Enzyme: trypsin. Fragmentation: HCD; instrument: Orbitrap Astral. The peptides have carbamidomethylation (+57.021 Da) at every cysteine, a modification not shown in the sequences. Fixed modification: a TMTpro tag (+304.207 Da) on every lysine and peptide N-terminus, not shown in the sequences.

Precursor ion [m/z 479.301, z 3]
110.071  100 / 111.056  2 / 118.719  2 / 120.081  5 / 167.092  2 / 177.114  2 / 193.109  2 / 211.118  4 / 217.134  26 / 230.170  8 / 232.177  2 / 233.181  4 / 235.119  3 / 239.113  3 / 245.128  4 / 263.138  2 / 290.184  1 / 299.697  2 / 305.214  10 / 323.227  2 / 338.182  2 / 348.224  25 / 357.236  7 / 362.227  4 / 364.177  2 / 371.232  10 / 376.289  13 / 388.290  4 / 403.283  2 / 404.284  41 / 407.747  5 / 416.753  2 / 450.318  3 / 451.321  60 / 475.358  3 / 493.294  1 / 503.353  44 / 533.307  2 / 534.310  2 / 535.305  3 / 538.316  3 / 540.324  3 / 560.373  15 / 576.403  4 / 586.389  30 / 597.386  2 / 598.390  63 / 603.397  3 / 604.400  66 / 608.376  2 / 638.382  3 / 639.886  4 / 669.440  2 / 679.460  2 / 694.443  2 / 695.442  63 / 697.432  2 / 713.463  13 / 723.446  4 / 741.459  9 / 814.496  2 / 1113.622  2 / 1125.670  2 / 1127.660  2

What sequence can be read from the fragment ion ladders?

The precursor has m/z 479.301 and charge 3+, which gives a neutral mass of 1434.881 Da.

Start at 19.018 (water plus a proton) and follow the y series from the C-terminus:
y1 451.321: +432.303 = K(+304.21)
y2 598.390: +147.069 = F
y3 695.442: +97.052 = P
From the final y ion to the whole peptide (MH+): 740.45 = a gap, left open

From the N-terminus, the b series, with one proton (1.007) as its origin:
b1 404.284: +403.277 = V with the terminal +304.21
b2 503.353: +99.069 = V
b3 604.400: +101.047 = T
b4 741.459: +137.059 = H
Spacing between the final b ion and MH+ minus water: 676.42 = a gap, left open

For the matched peptide, VVTHPFK, the calculated mass is 1434.884 Da.

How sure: 99%
Annotation: Imm-H at 110.071 | Imm-F at 120.081 | int. TH-CO at 211.118 | int. PF-CO at 217.134 | int. HP at 235.119 | int. TH at 239.113 | int. PF at 245.128 | y2++ at 299.697 | tag ion at 305.214 | int. VTH at 338.182 | y3++ at 348.224 | b4-H2O++ at 362.227 | b4++ at 371.232 | a1 at 376.289 | b1 at 404.284 | y4++ at 416.753 | y1 at 451.321 | a2 at 475.358 | b6++ at 493.294 | b2 at 503.353 | a3 at 576.403 | b3-H2O at 586.389 | y2 at 598.390 | b3 at 604.400 | y3 at 695.442 | a4 at 713.463 | b4-H2O at 723.446 | b4 at 741.459 | y4-H2O at 814.496